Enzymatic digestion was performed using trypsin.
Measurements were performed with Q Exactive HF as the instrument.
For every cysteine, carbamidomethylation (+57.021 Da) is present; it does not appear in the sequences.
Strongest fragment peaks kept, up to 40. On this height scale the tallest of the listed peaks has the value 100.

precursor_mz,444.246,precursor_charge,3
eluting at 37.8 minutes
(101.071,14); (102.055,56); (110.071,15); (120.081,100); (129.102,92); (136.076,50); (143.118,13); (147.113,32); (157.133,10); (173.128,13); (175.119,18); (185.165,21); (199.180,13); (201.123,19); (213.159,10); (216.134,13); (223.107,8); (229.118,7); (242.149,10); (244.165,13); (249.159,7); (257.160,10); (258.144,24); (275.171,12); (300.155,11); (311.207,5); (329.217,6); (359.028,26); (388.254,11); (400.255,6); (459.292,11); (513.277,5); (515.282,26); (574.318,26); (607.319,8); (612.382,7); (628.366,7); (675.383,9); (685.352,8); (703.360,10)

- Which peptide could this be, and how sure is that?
  SKLADLEDALQK
Confidence: almost certain

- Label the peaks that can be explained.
  129.102 y_1-H2O
102.055 Imm-E
147.113 y_1
515.282 b_5
574.318 y_5
258.144 b_5++
101.071 Imm-Q
216.134 b_2
275.171 y_2
300.155 internal LAD
459.292 y_4
388.254 y_3
703.360 y_6
257.160 y_2-H2O
685.352 y_6-H2O
628.366 b_6
400.255 b_4
329.217 b_3
311.207 b_3-H2O

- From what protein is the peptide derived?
  Keratin, type II cytoskeletal 59 kDa, component IV (P04260), residues 36 to 47 (not unique: other genes encoding it, 2).